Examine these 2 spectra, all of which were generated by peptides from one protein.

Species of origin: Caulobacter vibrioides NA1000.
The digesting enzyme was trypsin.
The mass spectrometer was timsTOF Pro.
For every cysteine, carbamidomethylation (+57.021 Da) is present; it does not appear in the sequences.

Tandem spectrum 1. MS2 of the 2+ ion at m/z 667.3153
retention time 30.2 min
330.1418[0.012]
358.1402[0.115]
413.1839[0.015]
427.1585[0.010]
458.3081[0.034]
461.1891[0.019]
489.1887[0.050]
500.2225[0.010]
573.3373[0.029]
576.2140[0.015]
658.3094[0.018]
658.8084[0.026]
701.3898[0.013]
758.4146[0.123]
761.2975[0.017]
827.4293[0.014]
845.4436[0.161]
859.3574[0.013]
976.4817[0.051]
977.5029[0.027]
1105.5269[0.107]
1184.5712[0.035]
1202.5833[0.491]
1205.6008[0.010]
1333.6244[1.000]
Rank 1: MPEMSGQDLVAR
Posterior probability: 0.99
Annotated peaks:
a3 330.1418
b3 358.1402
y4 458.3081
a4 461.1891
b4 489.1887
y5 573.3373
b5 576.2140
p-H2O 2+ 658.3094
p-NH3 2+ 658.8084
y6 701.3898
y7 758.4146
b7 761.2975
y8-H2O 827.4293
y8 845.4436
y9 976.4817
y10 1105.5269
y11-H2O 1184.5712
y11 1202.5833
p 1333.6244

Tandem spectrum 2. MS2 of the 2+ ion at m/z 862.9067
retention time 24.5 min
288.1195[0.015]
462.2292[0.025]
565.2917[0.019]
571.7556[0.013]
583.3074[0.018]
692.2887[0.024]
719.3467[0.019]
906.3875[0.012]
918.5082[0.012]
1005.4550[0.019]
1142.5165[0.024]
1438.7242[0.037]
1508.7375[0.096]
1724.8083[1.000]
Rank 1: TDAPVVHVVDDDESAR
Posterior probability: 0.99
Annotated peaks:
b3 288.1195
y4 462.2292
b6-H2O 565.2917
y10 2+ 571.7556
b6 583.3074
y6 692.2887
y13 2+ 719.3467
y8 906.3875
b9 918.5082
y9 1005.4550
y10 1142.5165
y14 1508.7375
p 1724.8083

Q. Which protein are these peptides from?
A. Two-component response regulator FixJ (fixJ, A0A0H3C6K9).

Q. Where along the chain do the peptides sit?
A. TDAPVVHVVDDDESAR (2-17), MPEMSGQDLVAR (58-69).

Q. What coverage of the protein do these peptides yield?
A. 14% of the sequence (28 out of 202 residues).